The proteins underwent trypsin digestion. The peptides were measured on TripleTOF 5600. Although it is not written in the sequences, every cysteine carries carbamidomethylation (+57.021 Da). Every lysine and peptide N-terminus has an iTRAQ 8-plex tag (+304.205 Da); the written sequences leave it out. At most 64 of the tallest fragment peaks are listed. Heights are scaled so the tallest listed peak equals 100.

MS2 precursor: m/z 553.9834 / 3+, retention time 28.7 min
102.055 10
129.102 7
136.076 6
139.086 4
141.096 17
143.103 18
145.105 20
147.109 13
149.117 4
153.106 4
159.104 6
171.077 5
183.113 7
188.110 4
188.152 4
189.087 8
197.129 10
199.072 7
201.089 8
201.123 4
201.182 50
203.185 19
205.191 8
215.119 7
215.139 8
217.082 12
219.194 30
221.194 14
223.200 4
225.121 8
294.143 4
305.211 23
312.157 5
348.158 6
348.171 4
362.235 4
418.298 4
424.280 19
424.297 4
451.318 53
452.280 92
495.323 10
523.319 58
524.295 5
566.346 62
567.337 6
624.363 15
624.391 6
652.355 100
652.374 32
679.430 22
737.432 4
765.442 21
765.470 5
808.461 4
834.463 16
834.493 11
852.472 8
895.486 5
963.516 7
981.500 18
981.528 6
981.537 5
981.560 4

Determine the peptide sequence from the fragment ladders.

The precursor ion at m/z 553.9834 carries charge 3+, so its neutral mass is 1658.928 Da.

y series (read from the C-terminus; start 19.018, water plus a proton):
y1 451.318: +432.300 = K(+304.21)
y2 566.346: +115.028 = D
y3 679.430: +113.084 = L/I
y4 808.461: +129.031 = E
y5 895.486: +87.025 = S
Spacing between the final y ion and MH+: 764.45 = a gap (residues unknown)

From the N-terminus, the b series, with one proton (1.007) as its origin:
b1 452.280: +451.273 = F with the terminal +304.21
b2 523.319: +71.039 = A
b3 652.355: +129.036 = E
b4 765.442: +113.087 = L/I
b5 852.472: +87.030 = S
b6 981.528: +129.056 = E
Interval from the last b ion to the full peptide (MH+ less H2O): 660.40 = a gap (residues unknown)

Match = FAELSEIDK, mass (calc.) = 1658.934 Da. The mass differences alone cannot distinguish L from I.

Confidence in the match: 99%
Annotation: y1 at 451.318 | y2 at 566.346 | y3 at 679.430 | y4 at 808.461 | y5 at 895.486 | b1 at 452.280 | b2 at 523.319 | b3 at 652.355 | b4 at 765.442 | b5 at 852.472 | b6 at 981.528 | b5-H2O at 834.463 | b6-H2O at 963.516 | a1 at 424.280 | a2 at 495.323 | a3 at 624.363 | int(LS-H2O) at 183.113 | int(SE-CO) at 189.087 | int(SE-H2O) at 199.072 | int(LS) at 201.123 | int(SE) at 217.082 | immonium E at 102.055 | cleaved tag at 305.211